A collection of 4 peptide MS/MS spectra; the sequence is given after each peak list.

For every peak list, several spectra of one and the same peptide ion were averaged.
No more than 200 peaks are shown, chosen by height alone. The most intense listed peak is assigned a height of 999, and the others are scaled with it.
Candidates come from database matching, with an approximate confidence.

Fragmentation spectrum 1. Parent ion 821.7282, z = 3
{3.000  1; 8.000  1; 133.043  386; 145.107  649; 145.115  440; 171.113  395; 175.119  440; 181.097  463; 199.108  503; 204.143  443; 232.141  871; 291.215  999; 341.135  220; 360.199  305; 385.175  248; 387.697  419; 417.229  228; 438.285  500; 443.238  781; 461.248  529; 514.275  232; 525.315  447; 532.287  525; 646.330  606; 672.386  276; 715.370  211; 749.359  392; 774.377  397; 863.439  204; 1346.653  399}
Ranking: {"[+144.1021]-GTGTANQC[+57.0215]PTIDGGSETFSFK[+144.1021]": "fairly confident"}
Peak labels: 291.215 y1, 438.285 y2, 525.315 y3, 672.386 y4, 360.199 b3, 461.248 b4, 532.287 b5, 646.330 b6, 443.238 b4-H2O, 514.275 b5-H2O, 171.113 internal PT-CO, 181.097 internal PT-H2O, 199.108 internal PT, 133.043 imm C(cam), 145.107 intact tag

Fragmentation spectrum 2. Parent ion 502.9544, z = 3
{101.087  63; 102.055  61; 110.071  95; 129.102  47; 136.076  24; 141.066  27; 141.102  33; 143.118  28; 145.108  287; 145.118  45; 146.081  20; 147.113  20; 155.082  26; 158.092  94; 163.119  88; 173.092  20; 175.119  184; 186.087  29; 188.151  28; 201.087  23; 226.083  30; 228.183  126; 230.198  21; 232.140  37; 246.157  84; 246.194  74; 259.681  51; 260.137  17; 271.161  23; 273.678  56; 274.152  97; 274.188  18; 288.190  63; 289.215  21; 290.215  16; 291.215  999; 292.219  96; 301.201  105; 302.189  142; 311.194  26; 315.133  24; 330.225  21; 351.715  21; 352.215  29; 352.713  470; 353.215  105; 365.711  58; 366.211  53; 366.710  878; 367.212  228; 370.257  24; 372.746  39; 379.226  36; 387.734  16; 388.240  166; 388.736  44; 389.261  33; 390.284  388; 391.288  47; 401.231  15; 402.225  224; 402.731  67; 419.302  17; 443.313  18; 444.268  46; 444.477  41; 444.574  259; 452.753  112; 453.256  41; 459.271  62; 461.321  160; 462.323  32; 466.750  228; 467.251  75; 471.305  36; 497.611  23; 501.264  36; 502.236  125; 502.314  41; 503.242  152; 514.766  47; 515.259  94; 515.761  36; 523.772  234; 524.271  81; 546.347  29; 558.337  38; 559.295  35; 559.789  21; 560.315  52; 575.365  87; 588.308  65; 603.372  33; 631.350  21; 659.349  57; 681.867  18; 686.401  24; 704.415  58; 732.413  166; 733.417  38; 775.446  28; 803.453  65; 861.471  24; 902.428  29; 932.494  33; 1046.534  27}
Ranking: {"[+144.1021]-EK[+144.1021]GEAENAVK[+144.1021]": "confident"}
Peak labels: 291.215 y1, 390.284 y2, 461.321 y3, 575.365 y4, 775.446 y6, 452.753 y7++, 274.152 b1, 546.347 b2, 273.678 b2++, 603.372 b3, 302.189 b3++, 732.413 b4, 366.710 b4++, 803.453 b5, 402.225 b5++, 932.494 b6, 466.750 b6++, 1046.534 b7, 523.772 b7++, 559.295 b8++, 274.188 y1-NH3, 443.313 y3-H2O, 558.337 y4-NH3, 686.401 y5-H2O, 514.766 b7-H2O++, 515.259 b7-NH3++, 246.157 a1, 704.415 a4, 158.092 internal NA-CO, 173.092 internal EA-CO, 186.087 internal NA, 201.087 internal EA, 315.133 internal AEN, 330.225 internal K[+144.1021]G, 459.271 internal K[+144.1021]GE, 102.055 imm E, 145.108 intact tag, 292.219 y1 isotope, 367.212 b4++ isotope, 391.288 y2 isotope, 402.731 b5++ isotope, 453.256 y7++ isotope, 462.323 y3 isotope, 467.251 b6++ isotope, 515.761 b7-NH3++ isotope, 524.271 b7++ isotope, 559.789 b8++ isotope, 733.417 b4 isotope

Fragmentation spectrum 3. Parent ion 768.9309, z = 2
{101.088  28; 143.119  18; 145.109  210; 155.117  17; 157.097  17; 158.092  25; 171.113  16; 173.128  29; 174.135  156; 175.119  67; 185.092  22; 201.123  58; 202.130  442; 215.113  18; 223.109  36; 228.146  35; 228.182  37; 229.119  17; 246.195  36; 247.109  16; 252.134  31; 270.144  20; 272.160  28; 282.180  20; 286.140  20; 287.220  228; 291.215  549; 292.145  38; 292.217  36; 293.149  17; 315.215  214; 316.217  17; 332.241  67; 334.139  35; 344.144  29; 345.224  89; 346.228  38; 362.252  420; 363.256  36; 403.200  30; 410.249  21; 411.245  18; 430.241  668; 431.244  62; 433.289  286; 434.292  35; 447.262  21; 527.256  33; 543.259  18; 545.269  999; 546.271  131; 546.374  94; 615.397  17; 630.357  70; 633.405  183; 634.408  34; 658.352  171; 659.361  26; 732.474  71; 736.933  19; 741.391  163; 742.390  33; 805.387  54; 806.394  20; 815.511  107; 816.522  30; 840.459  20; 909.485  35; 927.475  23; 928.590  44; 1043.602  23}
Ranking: {"[+144.1021]-GIDDIM[+15.9949]VSLAAK[+144.1021]": "confident"}
Peak labels: 291.215 y1, 362.252 y2, 433.289 y3, 546.374 y4, 633.405 y5, 732.474 y6, 202.130 b1, 315.215 b2, 430.241 b3, 545.269 b4, 658.352 b5, 805.387 b6, 345.224 y2-NH3, 615.397 y5-H2O, 815.511 y7-CH4SO, 928.590 y8-CH4SO, 527.256 b4-H2O, 741.391 b6-CH4SO, 840.459 b7-CH4SO, 174.135 a1, 287.220 a2, 630.357 a5, 736.933 prec-CH4SO++, 173.128 internal SL-CO, 201.123 internal SL, 229.119 internal ID, 247.109 internal M[+15.9949]V, 272.160 internal SLA, 334.139 internal M[+15.9949]VS, 344.144 internal IDD, 145.109 intact tag, 292.217 y1 isotope, 316.217 b2 isotope, 346.228 y2-NH3 isotope, 363.256 y2 isotope, 431.244 b3 isotope, 434.292 y3 isotope, 546.271 b4 isotope, 634.408 y5 isotope, 659.361 b5 isotope, 742.390 b6-CH4SO isotope, 806.394 b6 isotope, 816.522 y7-CH4SO isotope

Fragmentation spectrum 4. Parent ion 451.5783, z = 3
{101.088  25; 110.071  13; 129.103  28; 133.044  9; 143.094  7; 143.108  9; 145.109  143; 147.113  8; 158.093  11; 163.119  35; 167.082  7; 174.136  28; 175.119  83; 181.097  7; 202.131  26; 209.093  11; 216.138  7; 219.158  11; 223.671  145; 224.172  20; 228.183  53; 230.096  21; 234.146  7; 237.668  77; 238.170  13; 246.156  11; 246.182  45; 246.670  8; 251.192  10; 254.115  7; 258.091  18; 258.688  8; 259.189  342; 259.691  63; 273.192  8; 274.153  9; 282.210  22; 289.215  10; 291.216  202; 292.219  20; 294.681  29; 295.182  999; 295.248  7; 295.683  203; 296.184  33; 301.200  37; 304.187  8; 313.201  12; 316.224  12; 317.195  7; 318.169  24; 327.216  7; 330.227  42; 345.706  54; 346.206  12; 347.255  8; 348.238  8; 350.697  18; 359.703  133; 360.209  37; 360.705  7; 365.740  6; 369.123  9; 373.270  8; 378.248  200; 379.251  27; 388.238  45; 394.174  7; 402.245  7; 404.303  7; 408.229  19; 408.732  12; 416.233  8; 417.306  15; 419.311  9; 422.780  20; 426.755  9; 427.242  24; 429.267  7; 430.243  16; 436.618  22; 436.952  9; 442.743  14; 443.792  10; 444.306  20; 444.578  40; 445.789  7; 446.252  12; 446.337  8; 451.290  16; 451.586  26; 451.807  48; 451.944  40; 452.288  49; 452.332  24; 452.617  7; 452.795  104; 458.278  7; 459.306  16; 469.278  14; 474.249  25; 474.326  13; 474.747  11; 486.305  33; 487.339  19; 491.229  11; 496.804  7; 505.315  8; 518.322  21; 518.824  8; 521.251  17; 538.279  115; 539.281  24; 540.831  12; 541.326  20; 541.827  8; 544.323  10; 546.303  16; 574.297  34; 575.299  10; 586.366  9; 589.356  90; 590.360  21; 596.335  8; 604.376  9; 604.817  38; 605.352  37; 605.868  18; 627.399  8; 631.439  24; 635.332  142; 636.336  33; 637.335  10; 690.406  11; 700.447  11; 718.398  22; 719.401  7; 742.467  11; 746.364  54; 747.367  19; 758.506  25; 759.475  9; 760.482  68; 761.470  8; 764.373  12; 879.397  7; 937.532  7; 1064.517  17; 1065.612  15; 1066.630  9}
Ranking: {"[+144.1021]-GK[+144.1021]DEPC[+57.0215]SK[+144.1021]": "confident"}
Peak labels: 291.216 y1, 378.248 y2, 538.279 y3, 635.332 y4, 318.169 y4++, 764.373 y5, 879.397 y6, 202.131 b1, 474.326 b2, 237.668 b2++, 589.356 b3, 295.182 b3++, 718.398 b4, 359.703 b4++, 408.229 b5++, 521.251 y3-NH3, 746.364 y5-H2O, 350.697 b4-H2O++, 174.136 a1, 446.337 a2, 690.406 a4, 451.586 prec+++, 230.096 internal PC[+57.0215]-CO, 258.091 internal PC[+57.0215], 388.238 internal K[+144.1021]D, 133.044 imm C(cam), 145.109 intact tag, 238.170 b2++ isotope, 292.219 y1 isotope, 295.683 b3++ isotope, 296.184 b3++ 2nd isotope, 360.209 b4++ isotope, 360.705 b4++ 2nd isotope, 379.251 y2 isotope, 408.732 b5++ isotope, 539.281 y3 isotope, 590.360 b3 isotope, 636.336 y4 isotope, 637.335 y4 2nd isotope, 719.401 b4 isotope, 747.367 y5-H2O isotope

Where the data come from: Derived from Arabidopsis thaliana. Peptides were fragmented with HCD.